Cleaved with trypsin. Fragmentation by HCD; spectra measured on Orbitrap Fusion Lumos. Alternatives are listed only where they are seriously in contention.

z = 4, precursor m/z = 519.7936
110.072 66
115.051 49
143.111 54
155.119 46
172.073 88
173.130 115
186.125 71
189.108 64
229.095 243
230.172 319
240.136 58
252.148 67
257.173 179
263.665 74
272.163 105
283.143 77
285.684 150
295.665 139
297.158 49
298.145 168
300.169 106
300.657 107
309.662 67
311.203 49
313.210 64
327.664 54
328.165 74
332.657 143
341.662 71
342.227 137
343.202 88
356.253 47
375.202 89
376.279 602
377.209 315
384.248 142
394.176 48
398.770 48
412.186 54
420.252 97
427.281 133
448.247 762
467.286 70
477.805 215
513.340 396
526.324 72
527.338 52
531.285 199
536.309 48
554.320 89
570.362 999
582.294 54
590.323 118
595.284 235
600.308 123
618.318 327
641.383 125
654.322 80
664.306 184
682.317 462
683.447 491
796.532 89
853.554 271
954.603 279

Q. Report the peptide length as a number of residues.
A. Residues: 16.

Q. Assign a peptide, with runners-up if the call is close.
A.
1. [+229.1629]-M[+15.9949]AM[+15.9949]SLGGNVTGLLGHK[+229.1629] - very strong

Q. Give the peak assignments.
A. [(110.07, "immonium H"), (115.05, "internal GG"), (172.07, "internal GN"), (229.10, "internal GGN"), (230.17, "cleaved tag"), (257.17, "y2(2+)"), (272.16, "internal TGL"), (285.68, "y3(2+)"), (328.17, "internal GGNV"), (342.23, "y4(2+)"), (376.28, "y1"), (377.21, "b1"), (384.25, "b2-CH4SO"), (398.77, "y5(2+)"), (420.25, "a2"), (427.28, "y6(2+)"), (448.25, "b2"), (477.81, "y7(2+)"), (513.34, "y2"), (527.34, "y8(2+)"), (531.29, "b3-CH4SO"), (570.36, "y3"), (595.28, "b3"), (618.32, "b4-CH4SO"), (641.38, "y11(2+)"), (654.32, "a4"), (664.31, "b4-H2O"), (682.32, "b4"), (683.45, "y4"), (796.53, "y5"), (853.55, "y6"), (954.60, "y7")]

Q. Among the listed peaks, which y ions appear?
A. y1, y2, y3, y4, y5, y6, y7, y8 and y11.

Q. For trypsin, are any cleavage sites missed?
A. Zero.

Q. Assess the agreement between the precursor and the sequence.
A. Calculation gives m/z 519.7891, hence an error of +8.6 ppm.

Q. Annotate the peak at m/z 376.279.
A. The peak at m/z 376.279 comes from y1, that is, the last residue (K), charge 1+.